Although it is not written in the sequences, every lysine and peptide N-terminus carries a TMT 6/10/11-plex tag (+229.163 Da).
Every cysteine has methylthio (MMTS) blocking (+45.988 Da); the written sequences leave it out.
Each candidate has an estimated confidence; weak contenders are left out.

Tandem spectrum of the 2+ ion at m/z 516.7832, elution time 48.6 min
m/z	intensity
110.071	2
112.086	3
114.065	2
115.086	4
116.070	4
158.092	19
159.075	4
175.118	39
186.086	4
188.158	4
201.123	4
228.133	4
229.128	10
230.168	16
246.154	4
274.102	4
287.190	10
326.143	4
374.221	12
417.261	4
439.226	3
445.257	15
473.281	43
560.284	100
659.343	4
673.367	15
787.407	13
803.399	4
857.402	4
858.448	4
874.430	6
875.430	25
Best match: GSADLNAR - almost certain, 99%
Formula: C39[13C]4H74N13[15N]O15
Calculated mass: 1031.5563 Da
Backbone bonds with an ion: 7 of 7
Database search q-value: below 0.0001
Order not fixed by the main ion series: none
Peak labels:
110.071	2	n/a
112.086	3	immonium R-NH3
114.065	2	n/a
115.086	4	n/a
116.070	4	n/a
158.092	19	y1-NH3
159.075	4	internal-SA
175.118	39	y1
186.086	4	internal-NA
188.158	4	n/a
201.123	4	n/a
228.133	4	internal-LN
229.128	10	y2-NH3
230.168	16	cleaved tag
246.154	4	y2
274.102	4	internal-SAD
287.190	10	b1
326.143	4	n/a
374.221	12	b2
417.261	4	a3
439.226	3	n/a
445.257	15	b3
473.281	43	y4
560.284	100	b4
659.343	4	y6
673.367	15	b5
787.407	13	b6
803.399	4	n/a
857.402	4	n/a
858.448	4	b7
874.430	6	n/a
875.430	25	n/a

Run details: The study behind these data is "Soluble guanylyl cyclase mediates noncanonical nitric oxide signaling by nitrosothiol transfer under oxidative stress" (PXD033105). Species listed for the study: Mus musculus and Rattus norvegicus. The study asks how soluble guanylyl cyclase (GC1) alpha subunit transfers nitrosothiols to other proteins (transnitrosation) under oxidative stress, including to oxidized thioredoxin 1 and RhoA. Cysteine S-nitrosation targets were identified by TMT-labelled quantitative proteomics with biotin-switch enrichment of modified peptides. The proteins underwent trypsin digestion. The mass spectrometer was Q Exactive HF.